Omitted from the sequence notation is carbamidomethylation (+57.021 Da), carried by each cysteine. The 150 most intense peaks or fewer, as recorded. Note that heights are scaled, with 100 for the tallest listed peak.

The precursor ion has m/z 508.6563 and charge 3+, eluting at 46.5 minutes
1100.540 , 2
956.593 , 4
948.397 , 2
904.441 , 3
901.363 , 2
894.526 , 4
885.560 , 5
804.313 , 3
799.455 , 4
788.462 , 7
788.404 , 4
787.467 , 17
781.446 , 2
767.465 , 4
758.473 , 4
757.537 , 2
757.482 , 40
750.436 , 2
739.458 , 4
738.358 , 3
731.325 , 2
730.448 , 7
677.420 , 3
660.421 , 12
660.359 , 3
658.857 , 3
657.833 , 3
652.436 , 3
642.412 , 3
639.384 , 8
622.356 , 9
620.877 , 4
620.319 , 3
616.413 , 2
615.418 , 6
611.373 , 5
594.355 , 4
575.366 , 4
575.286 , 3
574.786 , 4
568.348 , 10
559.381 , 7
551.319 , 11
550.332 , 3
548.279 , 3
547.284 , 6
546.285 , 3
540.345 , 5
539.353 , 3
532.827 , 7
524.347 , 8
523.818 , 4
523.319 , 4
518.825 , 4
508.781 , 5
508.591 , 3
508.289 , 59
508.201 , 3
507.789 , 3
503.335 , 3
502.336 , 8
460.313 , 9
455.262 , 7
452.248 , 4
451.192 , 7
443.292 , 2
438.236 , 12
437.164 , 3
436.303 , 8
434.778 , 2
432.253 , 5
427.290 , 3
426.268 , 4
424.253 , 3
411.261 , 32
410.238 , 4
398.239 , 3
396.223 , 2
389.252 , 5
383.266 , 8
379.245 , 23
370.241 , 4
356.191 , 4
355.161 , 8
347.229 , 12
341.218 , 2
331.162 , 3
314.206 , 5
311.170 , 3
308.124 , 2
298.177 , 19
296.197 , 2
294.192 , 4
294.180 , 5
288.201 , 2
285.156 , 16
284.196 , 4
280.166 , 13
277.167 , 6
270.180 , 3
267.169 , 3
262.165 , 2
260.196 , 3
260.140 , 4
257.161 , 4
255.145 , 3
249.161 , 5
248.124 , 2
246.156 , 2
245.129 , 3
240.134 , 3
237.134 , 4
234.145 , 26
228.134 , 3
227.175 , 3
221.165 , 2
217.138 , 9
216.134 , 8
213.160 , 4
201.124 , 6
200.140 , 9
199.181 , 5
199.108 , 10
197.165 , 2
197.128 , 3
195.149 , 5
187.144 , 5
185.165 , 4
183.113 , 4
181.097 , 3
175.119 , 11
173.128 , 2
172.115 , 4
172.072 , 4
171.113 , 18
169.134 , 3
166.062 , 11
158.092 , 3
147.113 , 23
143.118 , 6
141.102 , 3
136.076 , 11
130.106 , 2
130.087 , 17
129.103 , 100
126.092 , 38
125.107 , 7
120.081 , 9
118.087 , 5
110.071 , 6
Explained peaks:
- y1, 147.113
- y2, 234.145
- y3, 347.229
- y4, 460.313
- y5, 559.381
- y7, 757.482
- y7^2, 379.245
- y8^2, 443.292
- y12^2, 620.877
- y13^2, 677.420
- b1, 171.113
- b2, 284.196
- b3, 341.218
- b4, 455.262
- b4^2, 228.134
- b5, 568.348
- b6, 639.384
- b10^2, 532.827
- y1-H2O, 129.103
- y1-NH3, 130.087
- y2-H2O, 216.134
- y6-H2O, 642.412
- y7-H2O^2, 370.241
- y8-NH3^2, 434.778
- b2-NH3, 267.169
- b4-NH3, 438.236
- b5-H2O, 550.332
- b5-NH3, 551.319
- b6-NH3, 622.356
- b8-NH3^2, 424.253
- a1, 143.118
- internal PTV-H2O, 280.166
- internal LGN, 285.156
- internal TVI-H2O, 296.197
- internal PTV, 298.177
- internal TVI, 314.206
- internal GNLA, 356.191
- internal LGNL, 398.239
- internal PTVI, 411.261
- internal KPTV, 426.268
- internal TVII, 427.290
- internal PTVII, 524.347
- internal PTVIIS, 611.373
- y1-H2O+i, 130.106
- b1+i, 172.115
First choice: [Acetyl]-KLGNLAKPTVIISK [confident]
Elemental formula: C70H126N18O19; Theoretical neutral mass: 1522.9447 Da; Mass error: +1.6 ppm; Explained intensity: 48%; Bond coverage: 12 of 13; Source protein: Myelin P2 protein (PMP2, P02689); Protein positions: 32-45; Taxon: Homo sapiens; Neutral mass: 1522.947 Da; Order not shown by the fragments: P8-T9

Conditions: The sample was taken from Homo sapiens. Proteins were subjected to digestion with trypsin. Tandem mass spectra were obtained by HCD.